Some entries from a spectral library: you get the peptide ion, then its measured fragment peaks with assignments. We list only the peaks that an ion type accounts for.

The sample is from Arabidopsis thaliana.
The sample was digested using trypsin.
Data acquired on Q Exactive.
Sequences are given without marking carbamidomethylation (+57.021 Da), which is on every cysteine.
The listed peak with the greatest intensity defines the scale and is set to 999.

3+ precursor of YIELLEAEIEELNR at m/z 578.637
-----
402.247 -> 243 = y3
406.198 -> 195 = b3
485.259 -> 47 = ELLE internal
513.277 -> 64 = y4-18
519.284 -> 170 = b4
531.286 -> 475 = y4
632.370 -> 84 = b5
642.323 -> 172 = y5-18
660.334 -> 999 = y5
761.399 -> 95 = b6
773.415 -> 542 = y6
832.444 -> 99 = b7
884.444 -> 83 = y7-18
902.456 -> 171 = y7
961.491 -> 67 = b8
973.492 -> 200 = y8
1102.536 -> 121 = y9
-----
Estimated probability: 99%